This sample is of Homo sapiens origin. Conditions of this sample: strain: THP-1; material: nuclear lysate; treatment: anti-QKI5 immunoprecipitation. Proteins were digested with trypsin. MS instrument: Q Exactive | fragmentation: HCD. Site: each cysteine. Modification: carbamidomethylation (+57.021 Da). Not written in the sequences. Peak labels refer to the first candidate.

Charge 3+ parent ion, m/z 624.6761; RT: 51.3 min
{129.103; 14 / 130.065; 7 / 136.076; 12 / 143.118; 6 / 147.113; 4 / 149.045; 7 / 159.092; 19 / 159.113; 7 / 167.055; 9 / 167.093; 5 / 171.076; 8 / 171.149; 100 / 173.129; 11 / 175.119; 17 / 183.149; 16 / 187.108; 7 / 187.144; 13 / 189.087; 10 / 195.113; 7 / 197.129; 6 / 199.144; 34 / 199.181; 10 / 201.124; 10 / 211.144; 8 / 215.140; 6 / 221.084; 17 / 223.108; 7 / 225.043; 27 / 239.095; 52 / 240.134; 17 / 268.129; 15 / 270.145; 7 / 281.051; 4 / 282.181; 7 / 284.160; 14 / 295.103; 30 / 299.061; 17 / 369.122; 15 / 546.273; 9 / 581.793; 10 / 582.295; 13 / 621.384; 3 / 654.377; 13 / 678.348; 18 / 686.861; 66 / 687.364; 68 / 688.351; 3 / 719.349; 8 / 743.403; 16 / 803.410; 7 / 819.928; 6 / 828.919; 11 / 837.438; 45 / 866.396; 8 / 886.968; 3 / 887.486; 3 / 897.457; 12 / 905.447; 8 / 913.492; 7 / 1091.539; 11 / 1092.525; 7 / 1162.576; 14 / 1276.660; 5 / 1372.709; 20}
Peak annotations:
171.149 → a2
687.364 → y11²⁺ 13C
686.861 → y11²⁺
837.438 → y14²⁺
199.144 → b2
1372.709 → y11
159.092 → W immonium
678.348 → y11-NH3²⁺
743.403 → y12²⁺
129.103 → y1-H2O
1162.576 → y9
582.295 → y9²⁺ 13C
828.919 → y14-NH3²⁺
581.793 → y9²⁺
187.108 → y2-NH3
147.113 → y1
886.968 → y15²⁺
Top candidate: VVSTLPITHQDWLRGK, carrying a sodium ion in place of a proton (+21.982 Da) at an undetermined site (prob. 40%)